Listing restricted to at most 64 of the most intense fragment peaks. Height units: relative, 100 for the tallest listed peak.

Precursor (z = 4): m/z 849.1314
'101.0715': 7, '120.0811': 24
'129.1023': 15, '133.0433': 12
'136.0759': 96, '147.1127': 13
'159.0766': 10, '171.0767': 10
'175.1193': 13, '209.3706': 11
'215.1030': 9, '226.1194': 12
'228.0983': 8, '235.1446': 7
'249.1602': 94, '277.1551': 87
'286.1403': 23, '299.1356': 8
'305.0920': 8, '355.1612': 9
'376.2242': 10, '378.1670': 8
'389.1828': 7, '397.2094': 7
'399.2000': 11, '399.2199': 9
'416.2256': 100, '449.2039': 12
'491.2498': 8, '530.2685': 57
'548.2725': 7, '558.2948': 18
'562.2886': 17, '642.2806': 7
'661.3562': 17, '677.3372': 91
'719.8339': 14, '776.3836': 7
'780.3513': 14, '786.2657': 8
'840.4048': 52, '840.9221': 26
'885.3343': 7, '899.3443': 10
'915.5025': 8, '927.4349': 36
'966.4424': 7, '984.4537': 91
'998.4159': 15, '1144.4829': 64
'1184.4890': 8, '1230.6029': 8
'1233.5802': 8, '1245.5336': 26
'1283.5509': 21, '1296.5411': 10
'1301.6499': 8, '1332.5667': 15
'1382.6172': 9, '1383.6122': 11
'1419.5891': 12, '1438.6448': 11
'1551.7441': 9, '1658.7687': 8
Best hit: IYVDAVIN[+0.9840]HMC[+57.0215]GNAVSAGTSSTC[+57.0215]GSYFNPGSR (70%) / IYVDAVINHMC[+57.0215]GN[+0.9840]AVSAGTSSTC[+57.0215]GSYFNPGSR (30%)
Too few site-determining ions to place the modification firmly.
Precursor neutral mass: 3392.496 Da
Matched peaks (top candidate): 416.23 y4, 136.08 imm. Y, 249.16 a2, 984.45 y9, 677.34 y6, 277.16 b2, 1144.48 y10, 530.27 y5, 840.40 y7, 927.43 y8, 1245.53 y11, 120.08 imm. F, 286.14 int. VDA, 562.29 b5, 661.36 b6, 1332.57 y12, 780.35 b14++, 175.12 y1, 1419.59 y13, 133.04 imm. C(cam), 449.20 int. YVDA, 399.20 y4-NH3, 159.08 int. SA, 376.22 b3, 215.10 int. VD, 1184.49 y23++, 1658.77 b15, 491.25 b4, 305.09 int. C[+57.0215]GS, 378.17 int. YVD, 966.44 y9-H2O

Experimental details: organism=Homo sapiens. Sample conditions: material: stimulated saliva; extract: LysC and trypsin digest; method: nano-LC C18 reversed phase, Q Exactive HF, top12 DDA HCD. The peptides come from proteins digested with trypsin. The data were collected using HCD fragmentation.